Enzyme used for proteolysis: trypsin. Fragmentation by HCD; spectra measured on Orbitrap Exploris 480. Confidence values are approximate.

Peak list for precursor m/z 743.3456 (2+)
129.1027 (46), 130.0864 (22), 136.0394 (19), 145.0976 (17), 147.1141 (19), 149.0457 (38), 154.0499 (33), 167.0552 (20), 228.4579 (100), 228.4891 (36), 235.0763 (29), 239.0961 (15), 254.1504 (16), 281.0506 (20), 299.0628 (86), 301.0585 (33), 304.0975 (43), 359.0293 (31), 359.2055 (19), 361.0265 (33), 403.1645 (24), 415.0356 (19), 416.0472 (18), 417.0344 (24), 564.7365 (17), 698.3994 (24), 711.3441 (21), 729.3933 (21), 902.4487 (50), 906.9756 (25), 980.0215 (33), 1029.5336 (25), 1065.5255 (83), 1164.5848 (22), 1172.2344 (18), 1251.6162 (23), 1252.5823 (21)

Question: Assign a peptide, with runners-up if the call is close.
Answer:
1. SM[Oxidation]SVYCTPNKPSR (0.99)

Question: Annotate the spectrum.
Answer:
235.08  b2+
304.10  b3-H2O+
359.21  y3+
403.16  b4-H2O+
698.40  y6+
711.34  precursor-CH4SO++
902.45  y8+
1065.53  y9+
1164.58  y10+
1251.62  y11+

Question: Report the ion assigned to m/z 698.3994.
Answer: The m/z 698.3994 peak is y6+, meaning the last 6 residues (PNKPSR), charge 1+.

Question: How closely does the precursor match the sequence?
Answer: The m/z should be 743.3449 in theory, so the error is +1.0 ppm.

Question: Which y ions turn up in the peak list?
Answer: y3, y6, y8, y9, y10 and y11.

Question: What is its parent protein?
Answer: Sarcoplasmic/endoplasmic reticulum calcium ATPase 2 (ATP2A2, P16615), residues 493 to 505.